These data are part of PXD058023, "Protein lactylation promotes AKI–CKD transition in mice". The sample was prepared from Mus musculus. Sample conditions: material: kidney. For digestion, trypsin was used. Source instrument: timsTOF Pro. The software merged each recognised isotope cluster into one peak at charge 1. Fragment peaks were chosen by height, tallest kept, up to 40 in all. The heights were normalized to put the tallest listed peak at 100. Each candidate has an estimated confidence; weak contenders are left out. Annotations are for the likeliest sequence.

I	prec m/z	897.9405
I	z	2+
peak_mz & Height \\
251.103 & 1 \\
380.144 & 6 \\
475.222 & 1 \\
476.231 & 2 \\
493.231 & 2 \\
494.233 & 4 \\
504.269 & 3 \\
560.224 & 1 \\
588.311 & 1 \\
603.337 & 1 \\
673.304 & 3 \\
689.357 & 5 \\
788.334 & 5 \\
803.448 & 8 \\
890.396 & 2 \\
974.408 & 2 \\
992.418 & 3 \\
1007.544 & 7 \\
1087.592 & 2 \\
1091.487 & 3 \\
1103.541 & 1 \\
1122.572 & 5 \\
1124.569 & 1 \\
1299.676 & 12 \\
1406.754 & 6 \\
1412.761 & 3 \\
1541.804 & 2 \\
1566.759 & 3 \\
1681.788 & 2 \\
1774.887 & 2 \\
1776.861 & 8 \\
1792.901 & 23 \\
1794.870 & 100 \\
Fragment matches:
504.269  y_4
603.337  y_5 +V
803.448  y_7 +VT
1007.544  y_9 +GF
1122.572  y_10 +D
1566.759  y_13 +DDK(hib)
1681.788  y_14 +D
673.304  b_5
788.334  b_6 +D
992.418  b_8 +GF
1091.487  b_9 +V
974.408  b_8-H2O
1794.870  precursor
Candidate: IDDDK(hib)DGFVTVDELK, probability 0.90
Mods: hydroxyisobutyrylation on K5
Formula: C78H123N17O31
Calculated monoisotopic mass: 1793.8571 Da
Precursor mass error: +5.2 ppm
Backbone bonds with an ion: 8 of 14
Source protein: Calumenin (Calu, O35887)
Taxon: Mus musculus
Measured neutral mass: 1793.866 Da